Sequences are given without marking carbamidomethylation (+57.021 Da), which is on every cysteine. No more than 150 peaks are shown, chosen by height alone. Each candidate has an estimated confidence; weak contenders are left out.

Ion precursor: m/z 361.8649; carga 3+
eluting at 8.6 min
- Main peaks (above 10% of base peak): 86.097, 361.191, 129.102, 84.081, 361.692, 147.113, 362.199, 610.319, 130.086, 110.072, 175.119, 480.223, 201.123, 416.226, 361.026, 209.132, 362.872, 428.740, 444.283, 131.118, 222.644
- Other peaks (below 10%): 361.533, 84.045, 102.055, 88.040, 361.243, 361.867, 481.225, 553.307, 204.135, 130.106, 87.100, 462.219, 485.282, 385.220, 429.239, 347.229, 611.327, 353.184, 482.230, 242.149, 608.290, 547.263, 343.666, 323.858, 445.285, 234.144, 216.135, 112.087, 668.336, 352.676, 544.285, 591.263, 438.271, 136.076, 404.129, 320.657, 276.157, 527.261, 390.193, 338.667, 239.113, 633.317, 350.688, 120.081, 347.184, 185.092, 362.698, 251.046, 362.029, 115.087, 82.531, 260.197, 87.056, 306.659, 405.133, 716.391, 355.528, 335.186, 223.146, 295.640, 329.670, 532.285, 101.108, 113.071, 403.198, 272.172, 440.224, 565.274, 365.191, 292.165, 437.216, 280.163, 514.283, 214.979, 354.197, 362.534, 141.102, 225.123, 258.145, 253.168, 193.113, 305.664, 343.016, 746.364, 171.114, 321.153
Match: SKHESAPSIK
Reliability: 99%
Modified residues: none
Calculated mass: 1082.5720 Da
Precursor mass error: +0.8 ppm
Backbone bonds with an ion: 5 of 9
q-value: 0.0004
Neutral mass: 1082.573 Da
Residues the ladder does not order: S1-K2, H3-A6
Peak assignments:
147.11 y(1)
260.20 y(2)
347.23 y(3)
444.28 y(4)
222.64 y(4) 2+
216.14 b(2)
320.66 b(6) 2+
129.10 y(1)-H2O
130.09 y(1)-NH3
335.19 b(3)-H2O
361.87 p 3+
84.05 immonium E-H2O
84.08 immonium K-NH3
86.10 immonium L/I
101.11 immonium K
102.06 immonium E
110.07 immonium H
87.10 immonium L/I isotope
130.11 y(1)-H2O isotope
223.15 y(4) 2+ isotope
445.29 y(4) isotope

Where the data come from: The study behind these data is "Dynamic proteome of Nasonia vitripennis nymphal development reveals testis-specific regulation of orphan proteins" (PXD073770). The sample is from Nasonia vitripennis. Protein cleavage by trypsin. Analysis was carried out on Q Exactive HF.